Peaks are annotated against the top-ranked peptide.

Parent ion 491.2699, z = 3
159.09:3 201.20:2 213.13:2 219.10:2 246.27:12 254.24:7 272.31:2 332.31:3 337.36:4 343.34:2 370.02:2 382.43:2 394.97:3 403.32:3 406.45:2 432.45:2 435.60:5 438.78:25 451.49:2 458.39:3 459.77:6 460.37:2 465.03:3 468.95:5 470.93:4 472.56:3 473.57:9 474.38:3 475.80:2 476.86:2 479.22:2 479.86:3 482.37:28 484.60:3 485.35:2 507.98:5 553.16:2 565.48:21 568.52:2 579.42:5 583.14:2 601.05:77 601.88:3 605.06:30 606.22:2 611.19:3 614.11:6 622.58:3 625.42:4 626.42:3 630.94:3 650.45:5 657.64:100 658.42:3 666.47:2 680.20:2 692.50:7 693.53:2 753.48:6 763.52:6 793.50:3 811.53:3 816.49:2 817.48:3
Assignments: 246.27 y2; 565.48 y10²⁺; 601.05 y11²⁺; 657.64 y12²⁺; 438.78 y12³⁺; 159.09 b2; 605.06 b12-H2O²⁺
Top candidate: GTIADIIDSKPDVK - 0.99
Modifications: none; Formula: C64H110N16O23; Calculated monoisotopic mass: 1470.7930 Da; Precursor mass error: -3.5 ppm; Explained intensity: 56%; Backbone bonds with an ion: 4 of 13; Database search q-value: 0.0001; Order not fixed by the main ion series: G1-T2, D5-D12, V13-K14

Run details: The sample was obtained from Magallana gigas. Experimental condition: material: gill mitochondria; extract: phosphoprotein-enriched mitochondrial proteins. The protease here was trypsin. Fragment m/z values are accurate only to about 0.5.